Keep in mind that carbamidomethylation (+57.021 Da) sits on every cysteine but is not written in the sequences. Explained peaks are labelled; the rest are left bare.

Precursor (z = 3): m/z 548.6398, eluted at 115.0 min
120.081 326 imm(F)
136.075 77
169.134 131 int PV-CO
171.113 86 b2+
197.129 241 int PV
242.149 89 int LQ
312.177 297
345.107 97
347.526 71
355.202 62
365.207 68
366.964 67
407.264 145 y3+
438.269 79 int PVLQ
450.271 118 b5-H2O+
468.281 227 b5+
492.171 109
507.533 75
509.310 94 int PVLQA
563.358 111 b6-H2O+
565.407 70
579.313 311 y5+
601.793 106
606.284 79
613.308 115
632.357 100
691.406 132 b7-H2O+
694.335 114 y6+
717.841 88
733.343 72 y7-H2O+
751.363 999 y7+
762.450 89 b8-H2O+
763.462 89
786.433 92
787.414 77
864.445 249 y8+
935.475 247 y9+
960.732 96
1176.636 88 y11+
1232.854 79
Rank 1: LGTPVLQALGDGDFIK
P(correct): 99%
Not ruled out: n/a
Modified residues: none | Chemical formula: C75H122N18O23 | Calculated monoisotopic mass: 1642.8930 Da | Precursor mass error: +2.8 ppm | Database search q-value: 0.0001 | From protein: Phosphoenolpyruvate carboxykinase [GTP], mitochondrial (Pck2, Q8BH04) | Location: 194-209 | Taxon: Mus musculus | Neutral mass: 1642.898 Da | Residues the ladder does not order: L1-G2, T3-V5, L6-Q7, G12-D13, F14-K16

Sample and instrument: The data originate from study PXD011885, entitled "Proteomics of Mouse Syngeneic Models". The sample material stems from Mus musculus. Conditions of this sample: strain: 4T1; tumor type: breast cancer; extract: membrane-enriched fraction. Peptides were produced with trypsin as the protease. The fragmentation method was HCD, and the measurements were made on Q Exactive.